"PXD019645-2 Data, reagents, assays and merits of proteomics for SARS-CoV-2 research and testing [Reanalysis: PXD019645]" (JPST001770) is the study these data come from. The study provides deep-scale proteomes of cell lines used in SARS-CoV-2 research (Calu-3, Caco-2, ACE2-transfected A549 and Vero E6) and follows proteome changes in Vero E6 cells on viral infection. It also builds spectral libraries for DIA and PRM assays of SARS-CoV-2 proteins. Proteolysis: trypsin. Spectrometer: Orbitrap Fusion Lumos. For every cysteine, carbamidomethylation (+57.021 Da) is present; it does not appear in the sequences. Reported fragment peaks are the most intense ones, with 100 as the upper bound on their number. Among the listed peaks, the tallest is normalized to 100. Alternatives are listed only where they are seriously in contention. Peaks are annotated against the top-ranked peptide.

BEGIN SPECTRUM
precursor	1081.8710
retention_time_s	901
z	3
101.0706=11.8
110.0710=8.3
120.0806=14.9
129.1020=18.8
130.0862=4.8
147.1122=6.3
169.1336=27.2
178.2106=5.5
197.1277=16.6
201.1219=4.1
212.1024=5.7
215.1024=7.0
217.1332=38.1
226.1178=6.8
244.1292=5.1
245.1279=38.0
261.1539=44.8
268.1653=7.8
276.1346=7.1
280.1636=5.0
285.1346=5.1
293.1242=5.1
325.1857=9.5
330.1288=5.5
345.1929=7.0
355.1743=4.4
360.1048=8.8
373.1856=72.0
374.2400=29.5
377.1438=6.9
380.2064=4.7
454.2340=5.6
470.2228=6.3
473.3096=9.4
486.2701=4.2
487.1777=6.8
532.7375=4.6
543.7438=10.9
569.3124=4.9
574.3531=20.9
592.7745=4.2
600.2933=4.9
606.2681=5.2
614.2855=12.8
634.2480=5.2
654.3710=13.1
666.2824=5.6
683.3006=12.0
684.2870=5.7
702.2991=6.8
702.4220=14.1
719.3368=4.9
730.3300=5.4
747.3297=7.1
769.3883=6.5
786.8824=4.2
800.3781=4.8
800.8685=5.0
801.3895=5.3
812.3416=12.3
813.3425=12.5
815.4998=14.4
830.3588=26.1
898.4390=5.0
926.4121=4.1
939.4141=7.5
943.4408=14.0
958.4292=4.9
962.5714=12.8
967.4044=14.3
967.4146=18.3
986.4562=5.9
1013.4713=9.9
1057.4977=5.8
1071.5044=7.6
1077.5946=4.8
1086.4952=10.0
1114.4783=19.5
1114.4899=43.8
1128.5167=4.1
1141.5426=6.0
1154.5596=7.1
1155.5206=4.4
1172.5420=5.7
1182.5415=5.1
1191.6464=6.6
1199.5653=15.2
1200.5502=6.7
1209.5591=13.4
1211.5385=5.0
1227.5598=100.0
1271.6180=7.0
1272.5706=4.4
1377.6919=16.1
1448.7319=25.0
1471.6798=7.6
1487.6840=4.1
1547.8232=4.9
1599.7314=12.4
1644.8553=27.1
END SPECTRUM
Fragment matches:
- y1+, 147.1122
- y2+, 261.1539
- y3+, 374.2400
- y4+, 473.3096
- y5+, 574.3531
- y6+, 702.4220
- y7+, 815.4998
- y8+, 962.5714
- y9+, 1077.5946
- y10+, 1191.6464
- y12+, 1377.6919
- y13+, 1448.7319
- y14+, 1547.8232
- y15+, 1644.8553
- b2+, 215.1024
- b3+, 330.1288
- b6+, 702.2991
- b7+, 830.3588
- b8+, 967.4146
- b9+, 1114.4783
- b10+, 1227.5598
- b10++, 614.2855
- b12+, 1471.6798
- b13+, 1599.7314
- b13++, 800.3781
- b15++, 898.4390
- b20++, 1141.5426
- b22++, 1271.6180
- y1-H2O+, 129.1020
- y1-NH3+, 130.0862
- y2-NH3+, 244.1292
- b6-H2O+, 684.2870
- b7-H2O+, 812.3416
- b10-H2O+, 1209.5591
- a8+, 939.4141
- a10+, 1199.5653
- int. PV-CO, 169.1336
- int. PV, 197.1277
- int. TV, 201.1219
- int. PF-CO, 217.1332
- int. QP, 226.1178
- int. PF, 245.1279
- int. PVA, 268.1653
- int. FQ, 276.1346
- int. HF, 285.1346
- int. QPV, 325.1857
- int. DDE, 360.1048
- int. PFQ, 373.1856
- int. NDF, 377.1438
- int. IPFQ, 486.2701
- int. PFQPV, 569.3124
- immonium Q, 101.0706
- immonium H, 110.0710
- immonium F, 120.0806
- b7-H2O+ iso1, 813.3425
Assignment: VDDEDKQHFIPFQPVAGENDFLQTVINK (very high, 99%)
Share of listed intensity explained: 73% | Bonds covered: 22 of 27 | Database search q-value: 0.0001